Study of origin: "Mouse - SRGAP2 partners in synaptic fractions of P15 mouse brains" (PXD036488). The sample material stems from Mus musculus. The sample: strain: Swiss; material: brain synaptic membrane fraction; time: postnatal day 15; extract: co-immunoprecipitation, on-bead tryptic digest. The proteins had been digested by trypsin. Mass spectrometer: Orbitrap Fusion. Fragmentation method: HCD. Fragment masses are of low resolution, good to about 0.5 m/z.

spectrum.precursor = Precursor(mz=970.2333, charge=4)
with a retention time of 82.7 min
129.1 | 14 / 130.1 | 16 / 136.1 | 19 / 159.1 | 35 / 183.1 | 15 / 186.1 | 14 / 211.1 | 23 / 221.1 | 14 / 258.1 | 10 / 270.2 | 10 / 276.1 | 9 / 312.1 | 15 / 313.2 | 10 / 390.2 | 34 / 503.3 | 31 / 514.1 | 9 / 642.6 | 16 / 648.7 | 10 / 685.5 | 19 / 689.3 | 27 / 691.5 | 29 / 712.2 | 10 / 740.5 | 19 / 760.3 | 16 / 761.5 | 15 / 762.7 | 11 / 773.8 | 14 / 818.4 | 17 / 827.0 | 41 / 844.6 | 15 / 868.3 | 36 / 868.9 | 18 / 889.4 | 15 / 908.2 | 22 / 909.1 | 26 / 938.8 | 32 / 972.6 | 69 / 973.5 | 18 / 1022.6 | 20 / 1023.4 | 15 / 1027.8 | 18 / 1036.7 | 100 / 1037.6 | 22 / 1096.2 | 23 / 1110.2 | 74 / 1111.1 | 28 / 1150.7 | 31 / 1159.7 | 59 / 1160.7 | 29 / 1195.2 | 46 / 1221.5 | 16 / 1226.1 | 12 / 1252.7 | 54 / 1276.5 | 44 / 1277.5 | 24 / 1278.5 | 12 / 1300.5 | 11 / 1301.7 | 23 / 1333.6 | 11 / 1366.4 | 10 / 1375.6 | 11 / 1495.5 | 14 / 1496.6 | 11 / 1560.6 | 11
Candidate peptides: {"QLAAARGQRLEESLEYQQFVANVEEEEAWINEK": "98%"}
Molecular formula: C169H261N47O58 | Precursor mass error: +3.2 ppm | Explained intensity: 59% | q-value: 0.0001 | Taxon: Mus musculus | Observed mass: 3876.904 Da | Residues the ladder does not order: Q1-E15, Y16-Q17, E32-K33
Peak identities: {"129.1": "y1-H2O", "130.1": "y1-NH3", "136.1": "imm(Y)", "159.1": "imm(W)", "258.1": "y2-H2O", "276.1": "y2", "390.2": "y3", "503.3": "y4", "648.7": "b17^3+", "689.3": "y5", "691.5": "b18^3+", "740.5": "b19^3+", "760.3": "y6", "827.0": "b15^2+", "868.3": "b23^3+", "889.4": "y7", "972.6": "b17^2+", "1036.7": "b18^2+", "1110.2": "b19^2+", "1150.7": "b20-H2O^2+", "1159.7": "b20^2+", "1195.2": "b21^2+", "1276.5": "y10", "1277.5": "y10 13C", "1301.7": "b23^2+", "1333.6": "y22-H2O^2+", "1366.4": "b24^2+", "1375.6": "y11", "1495.5": "b26^2+", "1560.6": "y13"}